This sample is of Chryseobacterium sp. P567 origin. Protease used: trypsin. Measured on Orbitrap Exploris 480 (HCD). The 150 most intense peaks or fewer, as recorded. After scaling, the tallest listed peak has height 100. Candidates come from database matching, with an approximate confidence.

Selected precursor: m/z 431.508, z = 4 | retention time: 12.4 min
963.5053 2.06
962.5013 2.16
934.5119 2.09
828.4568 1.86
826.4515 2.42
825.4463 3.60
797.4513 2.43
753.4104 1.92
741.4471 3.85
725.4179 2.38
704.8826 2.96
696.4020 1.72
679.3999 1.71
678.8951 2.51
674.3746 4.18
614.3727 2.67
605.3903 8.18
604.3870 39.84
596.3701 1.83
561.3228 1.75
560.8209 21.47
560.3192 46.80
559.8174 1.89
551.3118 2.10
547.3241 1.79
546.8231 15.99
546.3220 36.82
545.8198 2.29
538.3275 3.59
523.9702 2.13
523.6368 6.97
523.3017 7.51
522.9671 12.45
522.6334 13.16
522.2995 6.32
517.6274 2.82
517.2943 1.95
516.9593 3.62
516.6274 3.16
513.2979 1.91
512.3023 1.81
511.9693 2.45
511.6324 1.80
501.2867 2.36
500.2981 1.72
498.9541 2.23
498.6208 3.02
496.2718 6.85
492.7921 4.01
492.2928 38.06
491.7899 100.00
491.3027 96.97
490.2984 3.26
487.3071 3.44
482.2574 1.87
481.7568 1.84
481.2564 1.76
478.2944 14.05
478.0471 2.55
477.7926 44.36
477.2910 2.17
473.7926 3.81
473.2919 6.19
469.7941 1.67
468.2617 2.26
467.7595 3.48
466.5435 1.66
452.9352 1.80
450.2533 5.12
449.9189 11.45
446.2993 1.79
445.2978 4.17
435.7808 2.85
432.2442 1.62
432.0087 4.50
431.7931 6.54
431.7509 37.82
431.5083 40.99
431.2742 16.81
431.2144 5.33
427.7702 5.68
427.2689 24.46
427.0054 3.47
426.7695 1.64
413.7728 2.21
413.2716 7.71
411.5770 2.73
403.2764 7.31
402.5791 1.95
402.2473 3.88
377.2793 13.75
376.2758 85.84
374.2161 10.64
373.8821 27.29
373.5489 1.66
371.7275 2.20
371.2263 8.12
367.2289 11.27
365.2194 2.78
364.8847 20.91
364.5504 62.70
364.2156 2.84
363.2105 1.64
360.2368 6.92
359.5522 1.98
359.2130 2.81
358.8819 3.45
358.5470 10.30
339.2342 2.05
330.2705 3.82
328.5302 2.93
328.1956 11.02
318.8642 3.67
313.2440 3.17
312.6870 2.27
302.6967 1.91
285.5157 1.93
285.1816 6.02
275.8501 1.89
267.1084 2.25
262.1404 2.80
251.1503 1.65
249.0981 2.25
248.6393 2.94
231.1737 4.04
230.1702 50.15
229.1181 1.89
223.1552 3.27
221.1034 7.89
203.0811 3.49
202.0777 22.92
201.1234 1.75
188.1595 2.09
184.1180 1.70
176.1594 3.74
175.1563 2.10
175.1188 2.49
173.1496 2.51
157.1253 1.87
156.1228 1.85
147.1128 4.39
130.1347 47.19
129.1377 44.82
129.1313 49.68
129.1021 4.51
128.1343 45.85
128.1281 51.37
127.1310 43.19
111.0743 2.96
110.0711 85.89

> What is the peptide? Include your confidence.
(+229.16)-HEK(+229.16)EHLDK(+229.16) (99%)

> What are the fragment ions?
110.0711 (Imm-H) | 111.0743 (Imm-H iso1) | 127.1310 (reporter ion) | 128.1281 (reporter ion) | 128.1343 (reporter ion) | 129.1313 (reporter ion) | 129.1377 (reporter ion) | 130.1347 (reporter ion) | 184.1180 (b1(2+)) | 201.1234 (LD-CO internal) | 223.1552 (HL-CO internal) | 229.1181 (LD internal) | 230.1702 (cleaved tag) | 231.1737 (cleaved tag iso1) | 248.6393 (b2(2+)) | 249.0981 (EH-H2O internal) | 251.1503 (HL internal) | 267.1084 (EH internal) | 285.1816 (b3(3+)) | 285.5157 (b3(3+) iso1) | 302.6967 (y3(2+)) | 328.1956 (b4(3+)) | 328.5302 (b4(3+) iso1) | 339.2342 (a1) | 367.2289 (b1) | 371.2263 (y4(2+)) | 371.7275 (y4(2+) iso1) | 373.8821 (b5(3+)) | 374.2161 (b5(3+) iso1) | 376.2758 (y1) | 377.2793 (y1 iso1) | 411.5770 (b6(3+)) | 427.0054 (parent-H2O(4+)) | 427.2689 (b3(2+)) | 427.7702 (b3(2+) iso1) | 431.5083 (parent(4+)) | 449.9189 (b7(3+)) | 450.2533 (b7(3+) iso1) | 452.9352 (y7(3+)) | 473.2919 (y2-H2O) | 487.3071 (EK(+229.16) internal) | 491.3027 (y2) | 491.7899 (b4(2+)) | 492.2928 (b4(2+) iso1) | 492.7921 (b4(2+) iso2) | 496.2718 (b2) | 551.3118 (b5-H2O(2+)) | 560.3192 (b5(2+)) | 560.8209 (b5(2+) iso1) | 561.3228 (b5(2+) iso2) | 604.3870 (y3) | 605.3903 (y3 iso1) | 614.3727 (y6(2+)) | 674.3746 (b7(2+)) | 678.8951 (y7(2+)) | 679.3999 (y7(2+) iso1) | 741.4471 (y4) | 753.4104 (EK(+229.16)EH internal)

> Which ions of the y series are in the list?
y1, y2, y3, y4, y6 and y7.

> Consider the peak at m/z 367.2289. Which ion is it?
The signal at m/z 367.2289 corresponds to b1, namely the first residue (H), charge 1+.

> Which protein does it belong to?
Aminotransferase class I/II-fold pyridoxal phosphate-dependent enzyme (EU348_21135, A0A411DT26, Chryseobacterium indologenes), residues 394 to 401.

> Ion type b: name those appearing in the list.
b1, b2, b3, b4, b5, b6 and b7.